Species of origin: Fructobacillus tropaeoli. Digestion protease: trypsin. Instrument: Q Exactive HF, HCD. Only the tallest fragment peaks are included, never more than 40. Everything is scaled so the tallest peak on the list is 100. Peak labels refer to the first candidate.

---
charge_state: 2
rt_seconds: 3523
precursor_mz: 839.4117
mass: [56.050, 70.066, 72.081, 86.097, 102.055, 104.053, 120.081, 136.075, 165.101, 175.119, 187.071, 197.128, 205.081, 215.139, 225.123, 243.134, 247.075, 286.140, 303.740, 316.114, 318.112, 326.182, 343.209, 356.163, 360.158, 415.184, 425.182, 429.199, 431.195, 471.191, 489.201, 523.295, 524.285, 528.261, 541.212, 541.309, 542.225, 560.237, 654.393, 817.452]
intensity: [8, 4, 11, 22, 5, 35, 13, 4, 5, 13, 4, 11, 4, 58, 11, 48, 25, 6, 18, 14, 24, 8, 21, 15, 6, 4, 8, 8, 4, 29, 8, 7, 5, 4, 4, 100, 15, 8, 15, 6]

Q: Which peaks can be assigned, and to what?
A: 175.12 -> y1 +R, 343.21 -> y3 +PA, 541.31 -> y5 +PT, 654.39 -> y6 +I, 817.45 -> y7 +Y, 243.13 -> b2 +EL, 489.20 -> b4 +MD, 560.24 -> b5 +A, 326.18 -> y3-NH3, 523.30 -> y5-H2O, 524.29 -> y5-NH3, 225.12 -> b2-H2O, 356.16 -> b3-H2O, 471.19 -> b4-H2O, 542.23 -> b5-H2O, 102.06 -> a1, 215.14 -> a2, 187.07 -> internal-DA, 247.08 -> internal-MD, 286.14 -> internal-DAV, 318.11 -> internal-MDA, 360.16 -> internal-LMD, 431.20 -> internal-LMDA, 70.07 -> P immonium, 72.08 -> V immonium, 86.10 -> L/I immonium, 104.05 -> M immonium, 136.08 -> Y immonium

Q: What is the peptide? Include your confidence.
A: ELMDAVDSYIPTPAR (0.99)

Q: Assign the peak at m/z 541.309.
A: Peak at m/z 541.309, assigned y5: the last 5 residues (PTPAR), charge 1+.

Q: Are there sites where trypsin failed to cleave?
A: Zero.

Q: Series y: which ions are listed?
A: y1, y3, y5, y6 and y7.